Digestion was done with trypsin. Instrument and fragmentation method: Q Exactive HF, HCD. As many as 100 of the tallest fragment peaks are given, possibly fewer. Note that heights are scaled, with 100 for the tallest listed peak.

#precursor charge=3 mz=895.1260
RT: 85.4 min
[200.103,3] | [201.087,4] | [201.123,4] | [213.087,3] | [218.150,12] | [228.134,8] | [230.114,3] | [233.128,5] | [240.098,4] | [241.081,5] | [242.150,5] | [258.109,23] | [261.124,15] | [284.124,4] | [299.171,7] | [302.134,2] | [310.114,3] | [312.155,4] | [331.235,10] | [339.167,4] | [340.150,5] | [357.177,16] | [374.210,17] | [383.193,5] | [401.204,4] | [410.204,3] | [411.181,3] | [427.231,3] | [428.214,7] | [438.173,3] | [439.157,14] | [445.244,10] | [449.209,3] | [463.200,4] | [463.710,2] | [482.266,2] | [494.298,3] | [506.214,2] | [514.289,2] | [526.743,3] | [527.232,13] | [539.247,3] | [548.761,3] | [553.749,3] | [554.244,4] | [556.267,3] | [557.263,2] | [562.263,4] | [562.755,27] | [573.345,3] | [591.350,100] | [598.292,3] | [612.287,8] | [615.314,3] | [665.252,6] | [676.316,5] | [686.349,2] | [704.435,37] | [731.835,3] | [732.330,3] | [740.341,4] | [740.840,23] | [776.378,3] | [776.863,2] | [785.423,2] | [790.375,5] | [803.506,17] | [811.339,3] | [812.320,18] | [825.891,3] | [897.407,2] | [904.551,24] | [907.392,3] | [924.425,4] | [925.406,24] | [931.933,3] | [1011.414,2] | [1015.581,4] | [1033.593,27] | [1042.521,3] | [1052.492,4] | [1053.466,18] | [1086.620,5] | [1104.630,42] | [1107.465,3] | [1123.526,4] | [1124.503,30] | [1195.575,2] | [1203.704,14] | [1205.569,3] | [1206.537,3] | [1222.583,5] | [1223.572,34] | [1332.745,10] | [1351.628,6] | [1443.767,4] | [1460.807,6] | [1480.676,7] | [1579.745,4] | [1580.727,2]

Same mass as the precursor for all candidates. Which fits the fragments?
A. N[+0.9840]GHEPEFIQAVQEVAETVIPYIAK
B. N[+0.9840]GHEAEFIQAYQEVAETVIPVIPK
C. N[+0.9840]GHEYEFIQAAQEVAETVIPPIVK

A, i.e. N[+0.9840]GHEPEFIQAVQEVAETVIPYIAK. Matching the b and y ions to the spectrum gives 30 for A, 2 for B and 2 for C.

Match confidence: 95%
Identified fragments: y2 = 218.150, y3 = 331.235, y4 = 494.298, y5 = 591.350, y6 = 704.435, y7 = 803.506, y8 = 904.551, y9 = 1033.593, y10 = 1104.630, y11 = 1203.704, y12 = 1332.745, y13 = 1460.807, b3 = 310.114, b4 = 439.157, b6 = 665.252, b7 = 812.320, b8 = 925.406, b9 = 1053.466, b9²⁺ = 527.232, b10 = 1124.503, b10²⁺ = 562.755, b11 = 1223.572, b11²⁺ = 612.287, b12 = 1351.628, b12²⁺ = 676.316, b13 = 1480.676, b13²⁺ = 740.840, b14 = 1579.745, b14²⁺ = 790.375, b15²⁺ = 825.891, y2-NH3 = 201.123, y9-H2O = 1015.581, y10-H2O = 1086.620, y13-NH3 = 1443.767, b8-H2O = 907.392, b10-NH3 = 1107.465, b10-H2O²⁺ = 553.749, b10-NH3²⁺ = 554.244, b11-H2O = 1205.569, b11-NH3 = 1206.537, b13-H2O²⁺ = 731.835, b13-NH3²⁺ = 732.330, b17-H2O²⁺ = 931.933, a8 = 897.407, a11 = 1195.575, internal QA = 200.103, internal AE = 201.087, internal VQ = 228.134, internal QE-CO = 230.114, internal PY-CO = 233.128, internal QE-H2O = 240.098, internal IQ = 242.150, internal QE = 258.109, internal PY = 261.124, internal AET-H2O = 284.124, internal QAV = 299.171, internal AET = 302.134, internal VQE-H2O = 339.167, internal VQE = 357.177, internal IPY = 374.210, internal VAET = 401.204, internal QAVQ = 427.231, internal AVQE = 428.214, internal PYIA = 445.244, internal PEFIQ = 615.314, internal PEFIQA = 686.349